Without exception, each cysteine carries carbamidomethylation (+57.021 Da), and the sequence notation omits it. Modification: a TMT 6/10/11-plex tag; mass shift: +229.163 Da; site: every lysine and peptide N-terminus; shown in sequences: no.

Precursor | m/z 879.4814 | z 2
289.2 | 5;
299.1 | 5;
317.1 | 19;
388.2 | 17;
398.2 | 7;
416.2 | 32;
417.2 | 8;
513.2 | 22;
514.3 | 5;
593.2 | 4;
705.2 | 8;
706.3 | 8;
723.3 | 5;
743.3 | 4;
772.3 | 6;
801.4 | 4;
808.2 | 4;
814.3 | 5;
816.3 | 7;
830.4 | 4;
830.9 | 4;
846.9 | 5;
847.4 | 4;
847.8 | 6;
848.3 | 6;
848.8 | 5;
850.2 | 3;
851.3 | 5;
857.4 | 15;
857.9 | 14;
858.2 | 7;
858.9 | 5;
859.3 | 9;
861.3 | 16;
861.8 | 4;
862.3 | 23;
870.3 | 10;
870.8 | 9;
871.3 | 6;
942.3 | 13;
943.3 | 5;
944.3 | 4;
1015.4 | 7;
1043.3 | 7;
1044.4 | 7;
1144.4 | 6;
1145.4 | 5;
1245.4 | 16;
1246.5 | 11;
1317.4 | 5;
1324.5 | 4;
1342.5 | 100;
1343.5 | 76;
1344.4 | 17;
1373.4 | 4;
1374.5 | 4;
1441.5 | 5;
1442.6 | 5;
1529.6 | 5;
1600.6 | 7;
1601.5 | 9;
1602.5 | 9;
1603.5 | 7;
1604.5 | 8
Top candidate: SVPTTTAGATEAGPLR
P(correct): 0.99
Competing matches: n/a
Elemental formula: C72[13C]4H129N20[15N]O26; Calculated mass: 1756.9522 Da; Intensity explained: 58%; Bond coverage: 7 of 15; Protein match: Rho GTPase-activating protein 4 (ARHGAP4, P98171); Location: 199-214; Measured neutral mass: 1756.948 Da; Order taken from the database: P3-T4, A7-G8, T10-R16
Marked peaks: y7 at 743.3, y8 at 814.3, y10 at 942.3, y11 at 1043.3, y12 at 1144.4, y14 at 1342.5, y15 at 1441.5, b1 at 317.1, b2 at 416.2, b6 at 816.3, b9 at 1015.4, y14-H2O at 1324.5, b2-H2O at 398.2, a1 at 289.2, a2 at 388.2, a7 at 859.3, a14 at 1442.6, y5 or b3 at 513.2, y13 or b11 at 1245.4, precursor-H2O^2+ at 870.3, b2 isotope at 417.2, y10 isotope at 943.3, y12 isotope at 1145.4, y14 isotope at 1343.5

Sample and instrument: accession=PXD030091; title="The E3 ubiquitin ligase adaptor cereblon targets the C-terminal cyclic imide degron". The study's record names Homo sapiens and Bos taurus. The study maps C-terminal cyclic imide post-translational modifications in proteins and tests whether the E3 ligase adaptor cereblon recognises them as degrons. Proteomes of tissues (red blood cells, bovine lens) and human cell lines were profiled by TMT-labelled quantitative proteomics to see how cereblon regulates these modifications globally. Sample details: strain: MM.1S; material: cells. Digested with trypsin. Spectra were acquired by CID fragmentation; the instrument was Orbitrap Fusion Lumos. Low-resolution MS/MS; allow 0.5 m/z on fragment masses.